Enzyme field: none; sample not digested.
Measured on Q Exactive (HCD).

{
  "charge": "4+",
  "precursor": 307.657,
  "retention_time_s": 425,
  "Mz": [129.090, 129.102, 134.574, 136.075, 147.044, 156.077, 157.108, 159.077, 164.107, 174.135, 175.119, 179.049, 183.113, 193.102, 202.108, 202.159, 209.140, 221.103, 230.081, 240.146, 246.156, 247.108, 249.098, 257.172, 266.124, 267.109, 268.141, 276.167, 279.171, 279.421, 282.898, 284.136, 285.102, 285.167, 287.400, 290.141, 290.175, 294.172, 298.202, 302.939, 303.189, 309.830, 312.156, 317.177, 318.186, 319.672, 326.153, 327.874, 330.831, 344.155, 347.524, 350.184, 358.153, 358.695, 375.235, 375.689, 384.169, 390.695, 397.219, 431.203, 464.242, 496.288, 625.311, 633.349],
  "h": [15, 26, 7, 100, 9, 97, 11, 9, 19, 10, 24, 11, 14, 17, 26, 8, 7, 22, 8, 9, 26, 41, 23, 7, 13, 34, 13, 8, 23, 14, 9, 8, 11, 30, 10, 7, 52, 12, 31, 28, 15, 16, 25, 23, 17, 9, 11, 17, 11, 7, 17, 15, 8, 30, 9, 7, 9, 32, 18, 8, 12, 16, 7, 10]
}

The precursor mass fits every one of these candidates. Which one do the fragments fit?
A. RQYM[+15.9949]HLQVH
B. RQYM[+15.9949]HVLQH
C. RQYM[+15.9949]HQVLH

B = RQYM[+15.9949]HVLQH. Count the b and y ions that match: 6 for A, 8 for B and 6 for C.

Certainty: 99%
Peaks accounted for: {"156.077": "y1 +H", "284.136": "y2 +Q", "397.219": "y3 +L", "496.288": "y4 +V", "633.349": "y5 +H", "317.177": "y5++", "390.695": "y6++ +M[+15.9949]", "285.167": "b2 +RQ", "266.124": "y2-H2O", "267.109": "y2-NH3", "358.695": "y6-CH4SO++", "268.141": "b2-NH3", "134.574": "b2-NH3++", "431.203": "b3-NH3", "358.153": "b5-NH3++", "257.172": "a2", "384.169": "M[+15.9949]HV internal", "136.075": "imm(Y)"}